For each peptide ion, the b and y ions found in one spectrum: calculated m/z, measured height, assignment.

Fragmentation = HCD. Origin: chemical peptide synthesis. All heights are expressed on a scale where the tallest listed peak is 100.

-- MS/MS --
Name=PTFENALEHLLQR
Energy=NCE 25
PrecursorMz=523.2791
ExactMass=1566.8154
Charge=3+
# peak_mz  Height  assignment
1222.6538  1  y10
1093.6113  1  y9
979.5684  1  y8
908.5312  3  y7
902.4254  3  b8
795.4471  9  y6
773.3828  2  b7
735.8886  73  y12++
697.3591  1  b12++
685.3647  100  y11++
666.4045  12  y5
660.2988  7  b6
633.3299  1  b11++
611.8306  17  y10++
589.2617  2  b5
576.7878  6  b10++
547.3093  15  y9++
529.3456  14  y4
520.2458  18  b9++
490.2878  3  y8++
475.2187  4  b4
454.7693  3  y7++
416.2616  13  y3
398.2272  3  y6++
346.1761  2  b3
333.7059  13  y5++
303.1775  3  y2
199.1077  23  b2
175.1190  3  y1

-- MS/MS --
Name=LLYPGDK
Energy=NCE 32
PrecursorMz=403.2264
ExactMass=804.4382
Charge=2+
# peak_mz  Height  assignment
692.3614  21  y6
579.2773  71  y5
487.2915  3  b4
416.2140  100  y4
319.1612  15  y3
290.1423  5  y5++
262.1397  8  y2
227.1754  32  b2
208.6106  4  y4++
147.1128  17  y1

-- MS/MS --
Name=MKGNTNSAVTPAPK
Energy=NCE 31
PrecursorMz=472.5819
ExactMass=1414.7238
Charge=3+
# peak_mz  Height  assignment
1004.4830  1  b10
903.4353  4  b9
884.4836  1  y9
804.3669  16  b8
770.4407  25  y8
733.3298  14  b7
683.4086  32  y7
646.2977  12  b6
642.8489  5  y13++
612.3715  87  y6
550.2908  1  y11++
532.2548  8  b5
513.3031  85  y5
502.7451  1  b10++
493.2693  1  y10++
431.2071  4  b4
412.2554  100  y4
402.6871  2  b8++
367.1685  9  b7++
323.6525  5  b6++
317.1642  1  b3
315.2027  14  y3
306.6894  1  y6++
260.1427  6  b2
257.1552  10  y5++
244.1656  96  y2
206.6314  12  y4++
147.1128  6  y1

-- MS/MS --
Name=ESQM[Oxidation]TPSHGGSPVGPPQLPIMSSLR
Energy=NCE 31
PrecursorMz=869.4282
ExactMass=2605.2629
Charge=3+
# peak_mz  Height  assignment
1491.8352  3  y14
1368.5848  17  b14
1311.5634  15  b13
1295.7140  15  y12
1238.6925  10  y11
1141.6398  47  y10
1131.5721  3  y22++
1115.4423  13  b11
1058.0544  4  y21++
1044.5870  8  y9
1007.5306  6  y20++
916.5284  18  y8
915.4882  2  y18++
902.4202  4  b18++
845.8781  2  b17++
803.4444  100  y7
746.4213  5  y14++
706.3916  10  y6
684.7961  3  b14++
648.3607  5  y12++
619.8499  69  y11++
606.7511  2  b12++
593.3076  8  y5
571.3235  11  y10++
492.1759  2  b4
462.2671  6  y4
458.7679  2  y8++
402.2258  7  y7++
288.2030  2  y2
175.1190  8  y1

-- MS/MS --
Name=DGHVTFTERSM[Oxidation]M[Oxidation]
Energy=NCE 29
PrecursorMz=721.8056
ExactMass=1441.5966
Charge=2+
# peak_mz  Height  assignment
1133.4966  23  y9
1034.4281  77  y8
933.3805  25  y7
786.3121  16  y6
635.7814  25  y10++
510.2307  25  b5
409.1830  52  b4
310.1146  100  b3
166.0532  53  y1

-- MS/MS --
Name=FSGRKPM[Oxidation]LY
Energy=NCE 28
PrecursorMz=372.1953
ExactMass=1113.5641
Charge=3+
# peak_mz  Height  assignment
576.3253  1  b5
539.2534  2  y4
484.2551  100  y8++
467.2524  3  b8++
448.2303  1  b4
440.7391  12  y7++
410.7104  2  b7++
295.1652  4  y2
235.1077  3  b2
182.0812  21  y1

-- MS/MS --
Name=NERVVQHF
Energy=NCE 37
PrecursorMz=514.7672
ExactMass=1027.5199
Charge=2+
# peak_mz  Height  assignment
863.4482  5  b7
726.3893  100  b6
629.3406  2  y5
598.3307  29  b5
530.2722  1  y4
499.2623  9  b4
432.2278  6  b7++
431.2037  1  y3
400.1939  10  b3
303.1452  29  y2
299.6690  3  b5++
244.0928  2  b2
166.0863  4  y1

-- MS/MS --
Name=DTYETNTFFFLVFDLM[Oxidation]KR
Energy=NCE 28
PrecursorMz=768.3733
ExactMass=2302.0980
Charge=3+
# peak_mz  Height  assignment
1331.7180  16  y10
1044.0189  46  y16++
1037.5812  9  y8
962.4873  69  y15++
924.4971  8  y7
897.9660  100  y14++
847.4421  31  y13++
825.4287  20  y6
790.4207  19  y12++
739.8969  6  y11++
509.1878  8  b4
380.1452  5  b3
217.0819  25  b2
175.1190  9  y1

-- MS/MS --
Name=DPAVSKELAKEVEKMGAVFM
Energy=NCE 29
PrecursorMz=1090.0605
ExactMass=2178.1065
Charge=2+
# peak_mz  Height  assignment
1452.7589  2  y13
1396.7318  3  b13
1339.6748  4  y12
1268.6377  7  y11
1267.6892  5  b12
1168.6208  5  b11
1140.5427  7  y10
1039.5782  6  b10
1032.5470  100  y19++
1015.5350  47  b19++
1011.5002  4  y9
984.0206  5  y18++
948.5021  5  y17++
942.0008  98  b18++
912.4318  8  y8
911.4833  11  b9
898.9679  8  y16++
892.4666  34  b17++
856.9480  7  b16++
855.4519  4  y15++
840.4462  10  b8
828.4373  16  b15++
783.3892  8  y7
762.9171  3  b14++
727.3621  8  b7
698.8696  1  b13++
655.2942  5  y6
634.3483  2  b12++
598.3195  4  b6
524.2537  1  y5
470.2245  7  b5
396.1952  1  y3
383.1925  13  b4
297.1267  6  y2
284.1241  21  b3
213.0870  3  b2